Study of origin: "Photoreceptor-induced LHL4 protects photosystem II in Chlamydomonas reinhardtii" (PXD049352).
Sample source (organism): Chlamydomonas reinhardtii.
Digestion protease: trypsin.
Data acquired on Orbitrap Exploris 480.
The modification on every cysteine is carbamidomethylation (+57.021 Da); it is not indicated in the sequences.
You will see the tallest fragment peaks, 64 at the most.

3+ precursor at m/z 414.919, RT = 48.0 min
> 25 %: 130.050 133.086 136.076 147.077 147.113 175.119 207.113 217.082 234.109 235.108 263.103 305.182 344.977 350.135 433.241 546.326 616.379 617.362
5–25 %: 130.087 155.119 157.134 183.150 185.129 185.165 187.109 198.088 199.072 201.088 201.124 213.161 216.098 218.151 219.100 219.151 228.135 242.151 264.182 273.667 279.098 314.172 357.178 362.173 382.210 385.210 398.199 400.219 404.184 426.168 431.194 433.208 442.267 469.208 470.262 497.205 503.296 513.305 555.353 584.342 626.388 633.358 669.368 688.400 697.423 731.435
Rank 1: LKAELAALQSAK, 0.99
PTMs: none
Chemical formula: C55H99N15O17
Share of listed intensity explained: 25%
Bond coverage: 8 of 11
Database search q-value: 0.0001
Source protein: CR008 protein (CHLRE_03g169900v5, Q84X79)
Stretches of unproven order: L1-E4
Ion assignments: y_1 147.113; y_2 218.151; y_3 305.182; y_4 433.241; y_5 546.326; y_5++ 273.667; y_6 617.362; y_7 688.400; b_4 442.267; b_5 555.353; b_6 626.388; b_7 697.423; b_10++ 513.305; y_1-NH3 130.087; y_2-NH3 201.124; internal-AEL 314.172; internal-AELA 385.210; internal-ALQS 400.219